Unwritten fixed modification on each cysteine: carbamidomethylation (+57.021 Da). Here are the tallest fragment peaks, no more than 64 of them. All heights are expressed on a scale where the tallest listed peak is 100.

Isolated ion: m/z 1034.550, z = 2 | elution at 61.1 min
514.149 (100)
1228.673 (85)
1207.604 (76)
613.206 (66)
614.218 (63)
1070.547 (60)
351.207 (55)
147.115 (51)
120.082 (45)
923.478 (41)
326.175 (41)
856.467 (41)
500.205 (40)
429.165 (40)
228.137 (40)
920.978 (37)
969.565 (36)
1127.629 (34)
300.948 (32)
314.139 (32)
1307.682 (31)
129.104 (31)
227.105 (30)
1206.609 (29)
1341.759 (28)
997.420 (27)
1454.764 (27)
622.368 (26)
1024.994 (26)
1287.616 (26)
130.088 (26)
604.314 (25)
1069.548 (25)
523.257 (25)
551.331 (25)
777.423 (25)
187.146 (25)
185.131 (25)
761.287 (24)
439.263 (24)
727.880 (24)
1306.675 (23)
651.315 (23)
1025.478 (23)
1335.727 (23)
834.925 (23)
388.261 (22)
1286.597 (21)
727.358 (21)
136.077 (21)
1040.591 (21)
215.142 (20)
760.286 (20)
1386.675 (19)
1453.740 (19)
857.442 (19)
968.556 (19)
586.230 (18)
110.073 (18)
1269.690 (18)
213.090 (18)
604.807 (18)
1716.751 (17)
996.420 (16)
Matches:
* LNPDTDAITSAISFAYLQK	fairly confident, 90%
Calculated mass: 2067.0524 Da; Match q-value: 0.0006; Neutral mass: 2067.085 Da; Peptide ends: one end was not made by the enzyme
Interpreted peaks:
514.149 (100) = none
1228.673 (85) = y(11)
1207.604 (76) = none
613.206 (66) = none
614.218 (63) = none
1070.547 (60) = none
351.207 (55) = none
147.115 (51) = y(1)
120.082 (45) = F immonium
923.478 (41) = none
326.175 (41) = none
856.467 (41) = y(7)
500.205 (40) = int(PDTDA)
429.165 (40) = int(PDTD)
228.137 (40) = b(2)
920.978 (37) = y(17)++
969.565 (36) = none
1127.629 (34) = y(10)
300.948 (32) = none
314.139 (32) = int(PDT)
1307.682 (31) = none
129.104 (31) = y(1)-H2O
227.105 (30) = none
1206.609 (29) = none
1341.759 (28) = y(12)
997.420 (27) = none
1454.764 (27) = none
622.368 (26) = y(5)
1024.994 (26) = none
1287.616 (26) = none
130.088 (26) = y(1)-NH3
604.314 (25) = none
1069.548 (25) = none
523.257 (25) = b(5)-H2O
551.331 (25) = y(4)
777.423 (25) = none
187.146 (25) = none
185.131 (25) = none
761.287 (24) = none
439.263 (24) = none
727.880 (24) = none
1306.675 (23) = none
651.315 (23) = none
1025.478 (23) = none
1335.727 (23) = none
834.925 (23) = none
388.261 (22) = y(3)
1286.597 (21) = none
727.358 (21) = none
136.077 (21) = Y immonium
1040.591 (21) = y(9)
215.142 (20) = none
760.286 (20) = none
1386.675 (19) = none
1453.740 (19) = none
857.442 (19) = none
968.556 (19) = none
586.230 (18) = none
110.073 (18) = none
1269.690 (18) = none
213.090 (18) = none
604.807 (18) = none
1716.751 (17) = none
996.420 (16) = none

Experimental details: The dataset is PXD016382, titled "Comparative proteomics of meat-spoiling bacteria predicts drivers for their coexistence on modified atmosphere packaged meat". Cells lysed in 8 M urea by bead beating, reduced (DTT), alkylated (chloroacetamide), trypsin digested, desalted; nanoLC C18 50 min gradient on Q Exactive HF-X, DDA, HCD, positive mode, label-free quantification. Recorded for this sample: material: bacterial cells; medium: meat simulation medium; time: exponential growth phase. Proteins were digested with trypsin. The instrument was Q Exactive HF-X, and the fragmentation method was HCD.